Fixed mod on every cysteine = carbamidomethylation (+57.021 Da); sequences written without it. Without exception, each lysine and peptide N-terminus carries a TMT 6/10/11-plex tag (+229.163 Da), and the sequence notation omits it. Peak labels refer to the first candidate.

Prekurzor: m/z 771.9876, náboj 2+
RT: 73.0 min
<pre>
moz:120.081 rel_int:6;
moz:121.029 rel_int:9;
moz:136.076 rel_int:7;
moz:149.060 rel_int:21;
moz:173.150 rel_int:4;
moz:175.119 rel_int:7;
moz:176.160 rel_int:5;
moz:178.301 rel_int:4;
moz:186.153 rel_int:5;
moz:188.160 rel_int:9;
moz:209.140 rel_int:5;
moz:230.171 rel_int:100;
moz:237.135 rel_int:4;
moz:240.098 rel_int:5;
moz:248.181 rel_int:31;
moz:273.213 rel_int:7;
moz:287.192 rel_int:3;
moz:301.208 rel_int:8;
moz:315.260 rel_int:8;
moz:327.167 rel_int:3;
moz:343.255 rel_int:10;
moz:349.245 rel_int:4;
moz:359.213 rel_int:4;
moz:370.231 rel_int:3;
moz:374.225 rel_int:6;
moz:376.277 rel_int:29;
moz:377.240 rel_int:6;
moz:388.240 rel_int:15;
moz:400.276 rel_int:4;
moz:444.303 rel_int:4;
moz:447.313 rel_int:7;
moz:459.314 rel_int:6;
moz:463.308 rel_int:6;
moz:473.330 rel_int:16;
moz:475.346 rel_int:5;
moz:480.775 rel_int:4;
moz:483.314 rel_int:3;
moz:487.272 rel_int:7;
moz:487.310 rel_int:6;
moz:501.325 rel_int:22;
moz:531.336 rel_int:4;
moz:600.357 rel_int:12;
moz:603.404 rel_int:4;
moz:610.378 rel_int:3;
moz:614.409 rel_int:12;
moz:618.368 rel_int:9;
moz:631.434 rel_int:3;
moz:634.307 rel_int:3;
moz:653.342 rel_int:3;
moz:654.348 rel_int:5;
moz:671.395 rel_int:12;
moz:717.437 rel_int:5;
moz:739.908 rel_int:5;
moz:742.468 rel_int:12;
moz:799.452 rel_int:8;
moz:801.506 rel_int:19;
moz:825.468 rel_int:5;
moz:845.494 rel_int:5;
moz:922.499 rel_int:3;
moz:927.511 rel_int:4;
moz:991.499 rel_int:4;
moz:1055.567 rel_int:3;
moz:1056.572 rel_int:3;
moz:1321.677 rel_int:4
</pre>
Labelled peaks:
ion	m/z
y1	376.277
y2	475.346
y3	603.404
y5	801.506
b1	301.208
b2	388.240
b3	501.325
b4	614.409
b5	742.468
b2-H2O	370.231
b3-H2O	483.314
a1	273.213
a3	473.330
int(QPT)	327.167
intact tag	230.171
Candidate peptides:
#1 ASLIQPTQVK (confident, 99%)
Molecular formula: C64[13C]8H125N15[15N]2O19; Error: +3.9 ppm; Matched intensity: 45%; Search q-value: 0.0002; From protein: Intraflagellar transport protein 88 homolog (Ift88, Q61371); Precursor neutral mass: 1541.961 Da

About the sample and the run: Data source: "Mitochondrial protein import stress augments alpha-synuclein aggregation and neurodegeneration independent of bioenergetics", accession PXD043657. Organism of origin: Mus musculus. Conditions of this sample: material: spinal cord, Triton X-100 insoluble fraction; extract: 0.5% Triton X-100 insoluble fraction. Proteins were digested with trypsin. Acquired on Orbitrap Fusion Lumos.